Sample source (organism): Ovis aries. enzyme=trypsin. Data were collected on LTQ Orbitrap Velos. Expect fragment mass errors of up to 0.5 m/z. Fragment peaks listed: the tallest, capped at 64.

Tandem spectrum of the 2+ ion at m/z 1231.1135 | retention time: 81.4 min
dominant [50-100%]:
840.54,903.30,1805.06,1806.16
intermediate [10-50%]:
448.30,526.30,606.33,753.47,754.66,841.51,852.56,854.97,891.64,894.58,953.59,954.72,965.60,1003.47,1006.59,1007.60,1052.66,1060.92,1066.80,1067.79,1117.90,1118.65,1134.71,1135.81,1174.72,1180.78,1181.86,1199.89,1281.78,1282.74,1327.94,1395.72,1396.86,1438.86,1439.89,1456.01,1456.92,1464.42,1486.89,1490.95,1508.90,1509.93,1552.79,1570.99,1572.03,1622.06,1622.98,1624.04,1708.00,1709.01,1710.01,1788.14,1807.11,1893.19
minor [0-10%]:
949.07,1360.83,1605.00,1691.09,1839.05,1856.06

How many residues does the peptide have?
22 amino acid residues.

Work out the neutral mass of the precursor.
Evaluating 2 × (m/z − 1.00728) gives 2460.212 Da.

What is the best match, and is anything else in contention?
ILDDLSPHDQFNLISFSAEATK
Match confidence: 99%

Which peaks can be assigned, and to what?
ion	m/z
y4	448.30
y6	606.33
y7	753.47
y8	840.54
y8 13C	841.51
b8	891.64
y16++	903.30
y9	953.59
y9 13C	954.72
b9	1006.59
b9 13C	1007.60
y19++	1060.92
y10	1066.80
y10 13C	1067.79
b10	1134.71
y21++	1174.72
y11	1180.78
y11 13C	1181.86
b11	1281.78
b11 13C	1282.74
y12	1327.94
b12	1395.72
b12 13C	1396.86
y13-NH3	1438.86
y13	1456.01
b13-H2O	1490.95
b13	1508.90
b13 13C	1509.93
y14	1570.99
y14 13C	1572.03
b14-NH3	1605.00
b14	1622.06
b14 13C	1622.98
y15	1708.00
b15	1709.01
b15 13C	1710.01
y16	1805.06
y16 13C	1806.16
b16-NH3	1839.05
b16	1856.06

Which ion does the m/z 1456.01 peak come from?
m/z 1456.01 is labelled y13, which refers to the last 13 residues (QFNLISFSAEATK), charge 1+.